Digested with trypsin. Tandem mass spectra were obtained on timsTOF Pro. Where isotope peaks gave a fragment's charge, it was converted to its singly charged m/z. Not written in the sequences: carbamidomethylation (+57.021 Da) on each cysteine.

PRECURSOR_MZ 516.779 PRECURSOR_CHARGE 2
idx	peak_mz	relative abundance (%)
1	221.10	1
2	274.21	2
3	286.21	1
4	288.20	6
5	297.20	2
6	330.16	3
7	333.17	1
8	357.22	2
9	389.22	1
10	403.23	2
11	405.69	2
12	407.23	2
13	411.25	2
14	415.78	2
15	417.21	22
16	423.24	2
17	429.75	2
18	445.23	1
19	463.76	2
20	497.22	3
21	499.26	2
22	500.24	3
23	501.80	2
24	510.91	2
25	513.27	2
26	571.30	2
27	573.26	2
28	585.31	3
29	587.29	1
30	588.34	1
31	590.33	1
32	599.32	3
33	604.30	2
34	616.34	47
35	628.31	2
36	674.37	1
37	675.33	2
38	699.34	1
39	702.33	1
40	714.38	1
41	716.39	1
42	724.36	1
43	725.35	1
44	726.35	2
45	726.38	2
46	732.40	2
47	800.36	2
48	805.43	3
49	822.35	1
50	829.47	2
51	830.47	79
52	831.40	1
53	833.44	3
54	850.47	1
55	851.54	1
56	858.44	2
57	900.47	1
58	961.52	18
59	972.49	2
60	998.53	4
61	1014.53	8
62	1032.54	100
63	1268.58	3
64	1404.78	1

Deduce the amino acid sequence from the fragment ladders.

Precursor (2+) at m/z 516.779: neutral mass 1031.543 Da.

y series, C-terminal end first, starting from the mass of water plus a proton (19.018):
y2 288.20: +269.18 = a mass that would fit L/I + R
y3 403.23: +115.03 = D
y5 616.34: +213.11 = a mass that would fit G + R, or N + V
y? 830.47: +214.13 = a mass that would fit L/I + T
y? 961.52: +131.05 = M
Step from the last y ion to MH+: 71.03 = A

For the b series, read from the N-terminus and start from a proton (1.007):
b? 417.21: +416.20 = a gap that this step does not resolve
b? 858.44: +441.23 = a gap that this step does not resolve
Difference between MH+ less water and the last b ion: 156.10 = R

Given the precursor mass, the b ion at 858.44 and the y ion at 288.20 break bonds that are 113.08 apart: L/I

Result: AM[gap 214.13][gap 213.11]DLR, incomplete where a mass is shown. I and L are not distinguished.

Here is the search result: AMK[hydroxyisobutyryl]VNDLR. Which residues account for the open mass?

214.13 = K[hydroxyisobutyryl] (calculated 214.132)
213.11 = VN (calculated 213.111)
Whole peptide: calculated 1031.543 Da, measured 1031.543.

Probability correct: 90%
Assigned peaks: 288.20 [y2]; 389.22 [a3]; 403.23 [y3]; 407.23 [y6-NH3++]; 417.21 [b3]; 499.26 [b4-NH3]; 500.24 [y4-NH3]; 599.32 [y5-NH3]; 616.34 [y5]; 830.47 [y6]; 858.44 [b7]; 961.52 [y7]; 1032.54 [precursor]